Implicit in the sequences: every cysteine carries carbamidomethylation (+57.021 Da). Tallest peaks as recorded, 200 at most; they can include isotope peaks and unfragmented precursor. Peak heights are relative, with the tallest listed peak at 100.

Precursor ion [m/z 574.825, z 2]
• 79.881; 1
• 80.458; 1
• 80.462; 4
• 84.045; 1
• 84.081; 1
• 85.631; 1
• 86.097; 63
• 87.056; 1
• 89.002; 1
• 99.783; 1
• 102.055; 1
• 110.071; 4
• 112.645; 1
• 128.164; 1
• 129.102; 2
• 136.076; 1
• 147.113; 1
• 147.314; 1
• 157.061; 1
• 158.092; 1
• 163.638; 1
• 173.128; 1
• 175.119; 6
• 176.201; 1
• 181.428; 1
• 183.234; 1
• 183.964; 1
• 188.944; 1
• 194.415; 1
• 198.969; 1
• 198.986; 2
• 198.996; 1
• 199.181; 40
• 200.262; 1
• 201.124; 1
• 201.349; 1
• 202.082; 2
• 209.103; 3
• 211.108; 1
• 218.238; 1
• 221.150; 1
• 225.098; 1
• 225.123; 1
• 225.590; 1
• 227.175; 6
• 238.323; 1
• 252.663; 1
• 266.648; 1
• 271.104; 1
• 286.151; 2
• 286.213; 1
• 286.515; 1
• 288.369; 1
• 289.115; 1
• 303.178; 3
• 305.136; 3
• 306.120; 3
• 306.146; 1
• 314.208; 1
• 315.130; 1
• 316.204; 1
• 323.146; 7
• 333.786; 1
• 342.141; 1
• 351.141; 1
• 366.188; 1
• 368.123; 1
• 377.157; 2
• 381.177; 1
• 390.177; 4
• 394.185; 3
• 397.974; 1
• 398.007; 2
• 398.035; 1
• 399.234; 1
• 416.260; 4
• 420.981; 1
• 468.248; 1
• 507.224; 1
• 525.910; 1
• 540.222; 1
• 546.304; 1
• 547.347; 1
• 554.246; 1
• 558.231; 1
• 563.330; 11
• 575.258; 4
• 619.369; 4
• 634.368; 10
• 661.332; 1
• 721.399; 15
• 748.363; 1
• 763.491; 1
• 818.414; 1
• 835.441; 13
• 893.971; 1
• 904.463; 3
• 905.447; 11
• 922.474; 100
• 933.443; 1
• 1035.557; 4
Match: LISNSAFLQR
Assignment confidence: very high, 99%
Modifications: none; Elemental formula: C51H85N15O15; Monoisotopic mass: 1147.6350 Da; Bonds covered: 9 of 9; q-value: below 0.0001; Neutral mass: 1147.635 Da; Order taken from the database: none
Explained peaks:
mz,ion
84.045,immonium Q-NH3
86.097,immonium L/I
87.056,immonium N
158.092,y1-NH3
173.128,internal-IS-CO
175.119,y1
199.181,a2
201.124,internal-IS
202.082,internal-SN
227.175,b2
271.104,internal-SNS-H2O
286.151,y2-NH3
286.213,a3
289.115,internal-SNS
303.178,y2
306.146,internal-SAF
314.208,b3
399.234,y3-NH3
416.260,y3
546.304,y4-NH3
563.330,y4
634.368,y5
721.399,y6
818.414,y7-NH3
835.441,y7
904.463,y8-H2O
905.447,y8-NH3
922.474,y8
1035.557,y9

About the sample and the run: In terms of species, the sample is from Schistosoma mansoni. Sample details: material: esophageal fragment; time: adult, 45 days after mouse infection. Enzyme: trypsin.